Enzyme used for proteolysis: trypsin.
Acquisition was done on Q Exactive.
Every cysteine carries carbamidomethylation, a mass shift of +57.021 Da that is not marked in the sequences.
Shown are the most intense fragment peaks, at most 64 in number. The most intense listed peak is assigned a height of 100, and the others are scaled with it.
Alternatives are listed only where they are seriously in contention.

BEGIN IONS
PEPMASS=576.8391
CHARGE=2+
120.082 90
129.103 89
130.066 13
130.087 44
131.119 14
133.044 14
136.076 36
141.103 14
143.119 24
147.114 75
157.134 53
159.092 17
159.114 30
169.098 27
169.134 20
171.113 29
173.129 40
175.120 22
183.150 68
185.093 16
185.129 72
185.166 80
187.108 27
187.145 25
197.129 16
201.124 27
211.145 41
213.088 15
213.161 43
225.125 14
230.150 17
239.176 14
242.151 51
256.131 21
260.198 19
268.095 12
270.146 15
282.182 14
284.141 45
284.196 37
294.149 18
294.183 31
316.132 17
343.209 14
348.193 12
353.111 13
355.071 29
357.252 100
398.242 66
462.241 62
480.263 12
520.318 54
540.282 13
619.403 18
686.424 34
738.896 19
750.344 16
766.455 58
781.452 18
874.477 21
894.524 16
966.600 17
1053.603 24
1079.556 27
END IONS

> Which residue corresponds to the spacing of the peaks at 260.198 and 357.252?
For a gap of 97.054, the match is proline (P), with residue mass 97.053.

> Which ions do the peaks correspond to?
147.114 y1
260.198 y2
357.252 y3
520.318 y4
766.455 y6
1053.603 y9
187.108 b2
129.103 y1-H2O
130.087 y1-NH3
169.098 b2-H2O
256.131 b3-H2O
159.114 a2
348.193 internal SLF
120.082 F immonium
136.076 Y immonium

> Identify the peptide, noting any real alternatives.
  VSSLFVYPIK, probability 99%

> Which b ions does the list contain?
b2.